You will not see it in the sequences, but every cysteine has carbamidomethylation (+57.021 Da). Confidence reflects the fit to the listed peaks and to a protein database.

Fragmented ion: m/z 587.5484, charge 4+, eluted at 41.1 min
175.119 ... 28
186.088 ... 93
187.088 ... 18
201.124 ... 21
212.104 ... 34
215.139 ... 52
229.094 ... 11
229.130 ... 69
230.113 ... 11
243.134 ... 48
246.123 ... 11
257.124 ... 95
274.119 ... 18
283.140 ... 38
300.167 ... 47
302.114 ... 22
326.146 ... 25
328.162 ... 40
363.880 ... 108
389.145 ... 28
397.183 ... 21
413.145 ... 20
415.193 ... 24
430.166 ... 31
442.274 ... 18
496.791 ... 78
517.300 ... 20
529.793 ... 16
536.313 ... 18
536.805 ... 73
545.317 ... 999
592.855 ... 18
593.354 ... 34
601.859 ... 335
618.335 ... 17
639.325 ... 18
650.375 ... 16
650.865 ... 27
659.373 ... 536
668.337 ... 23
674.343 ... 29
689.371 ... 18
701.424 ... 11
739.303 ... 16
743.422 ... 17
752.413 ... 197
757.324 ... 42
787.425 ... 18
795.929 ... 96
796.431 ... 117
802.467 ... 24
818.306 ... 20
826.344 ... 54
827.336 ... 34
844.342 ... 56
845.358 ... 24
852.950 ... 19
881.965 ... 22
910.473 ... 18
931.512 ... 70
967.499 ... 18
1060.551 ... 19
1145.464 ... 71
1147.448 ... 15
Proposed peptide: AGGAASGGGGNSWDLPGSHVR(+14.02)LPGR
ID confidence: firm
Molecular formula: C99H155N35O32
Calculated mass: 2346.1577 Da
Precursor mass error: +2.9 ppm
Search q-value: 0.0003
Organism: Homo sapiens
What each peak is: y1 = 175.119 | b3 = 186.088 | internal AAS-H2O = 212.104 | internal GGN = 229.094 | a4 = 229.130 | internal AAS = 230.113 | internal SW-CO = 246.123 | b4 = 257.124 | internal SW = 274.119 | a5 = 300.167 | internal WD = 302.114 | b5 = 328.162 | y10+++ = 363.880 | internal SWD = 389.145 | b6-H2O = 397.183 | b6 = 415.193 | y4 = 442.274 | y9++ = 496.791 | y10-H2O++ = 536.313 | y10-NH3++ = 536.805 | y10++ = 545.317 | y11-H2O++ = 592.855 | y11++ = 601.859 | y12-NH3++ = 650.865 | y12++ = 659.373 | y13++ = 752.413 | b11 = 757.324 | y14++ = 795.929 | y14++ iso1 = 796.431 | b12-H2O = 826.344 | b12-NH3 = 827.336 | y15++ = 852.950 | b14 = 1145.464

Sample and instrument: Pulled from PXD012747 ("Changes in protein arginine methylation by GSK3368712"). The analysed material came from Homo sapiens. Protease used: trypsin. Ions fragmented via HCD.